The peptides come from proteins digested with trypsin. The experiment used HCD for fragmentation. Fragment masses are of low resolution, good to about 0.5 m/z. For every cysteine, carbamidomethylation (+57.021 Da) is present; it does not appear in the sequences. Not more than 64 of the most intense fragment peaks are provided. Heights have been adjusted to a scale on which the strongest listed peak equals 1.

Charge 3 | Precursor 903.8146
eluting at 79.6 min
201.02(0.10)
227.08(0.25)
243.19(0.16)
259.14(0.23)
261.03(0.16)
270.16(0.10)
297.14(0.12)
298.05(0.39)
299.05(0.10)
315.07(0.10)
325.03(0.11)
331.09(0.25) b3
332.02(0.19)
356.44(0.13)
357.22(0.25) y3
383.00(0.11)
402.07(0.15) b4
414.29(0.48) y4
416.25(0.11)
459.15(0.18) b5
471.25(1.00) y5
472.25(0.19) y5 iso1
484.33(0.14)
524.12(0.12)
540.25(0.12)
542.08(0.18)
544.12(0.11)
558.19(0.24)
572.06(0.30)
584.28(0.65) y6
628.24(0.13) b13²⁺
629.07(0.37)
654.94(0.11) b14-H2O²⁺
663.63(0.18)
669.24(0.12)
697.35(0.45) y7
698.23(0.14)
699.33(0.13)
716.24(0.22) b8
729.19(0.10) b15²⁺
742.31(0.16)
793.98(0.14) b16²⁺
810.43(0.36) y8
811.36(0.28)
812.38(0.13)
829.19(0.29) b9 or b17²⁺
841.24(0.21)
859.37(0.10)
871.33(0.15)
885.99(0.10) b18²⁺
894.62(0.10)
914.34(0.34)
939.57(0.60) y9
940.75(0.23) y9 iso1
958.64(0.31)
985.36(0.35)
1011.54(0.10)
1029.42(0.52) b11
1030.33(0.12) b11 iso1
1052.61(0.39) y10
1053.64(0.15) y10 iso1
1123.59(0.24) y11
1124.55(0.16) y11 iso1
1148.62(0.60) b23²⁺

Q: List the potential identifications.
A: MAQAGIGSIEAPEAMEALELLLGGPLK (confident, 99%)

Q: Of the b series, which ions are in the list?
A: b3, b4, b5, b8, b11, b13, b15, b16, b18 and b23.

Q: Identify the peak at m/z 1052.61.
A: m/z 1052.61 = y10; the last 10 residues (LELLLGGPLK), charge 1+.